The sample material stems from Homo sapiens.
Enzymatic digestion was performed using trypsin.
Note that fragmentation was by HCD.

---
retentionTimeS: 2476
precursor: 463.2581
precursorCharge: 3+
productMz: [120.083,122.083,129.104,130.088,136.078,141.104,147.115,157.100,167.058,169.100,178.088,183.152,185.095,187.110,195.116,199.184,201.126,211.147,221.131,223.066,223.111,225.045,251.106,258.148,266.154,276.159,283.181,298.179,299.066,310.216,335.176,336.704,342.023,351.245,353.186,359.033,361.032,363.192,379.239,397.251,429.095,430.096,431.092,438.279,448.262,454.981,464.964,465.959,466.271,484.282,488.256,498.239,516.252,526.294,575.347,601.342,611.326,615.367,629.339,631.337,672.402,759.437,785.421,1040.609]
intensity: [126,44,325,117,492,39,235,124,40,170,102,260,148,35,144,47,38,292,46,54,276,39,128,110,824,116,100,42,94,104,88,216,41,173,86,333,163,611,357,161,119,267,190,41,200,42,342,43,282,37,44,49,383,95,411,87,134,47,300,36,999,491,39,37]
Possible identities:
1) YSPPAISPLVSEK (firm)
Mods: none; Molecular formula: C64H102N14O20; Calculated mass: 1386.7395 Da; Mass error: +9.3 ppm; Backbone bonds with an ion: 9 of 12; Protein: Ubiquitin carboxyl-terminal hydrolase 10 (USP10, Q14694); Position in protein: 364-376; Organism: Homo sapiens; Neutral mass: 1386.752 Da
Annotation: y1-H2O at 129.104, y1-NH3 at 130.088, imm(Y) at 136.078, int PA-CO at 141.104, y1 at 147.115, int SP-CO at 157.100, int PA at 169.100, int PL-CO at 183.152, int SP at 185.095, int VS at 187.110, int PP at 195.116, int IS at 201.126, int PL at 211.147, a2 at 223.111, b2 at 251.106, y2-H2O at 258.148, int PPA at 266.154, y2 at 276.159, int ISP at 298.179, int PLV at 310.216, y6²⁺ at 336.704, int SPPA at 353.186, y3 at 363.192, int PPAI at 379.239, int SPLV at 397.251, int PPAIS at 466.271, a5 at 488.256, b5-H2O at 498.239, b5 at 516.252, int PLVSE at 526.294, y5 at 575.347, a6 at 601.342, b6-H2O at 611.326, b6 at 629.339, y6 at 672.402, y7 at 759.437, y10 at 1040.609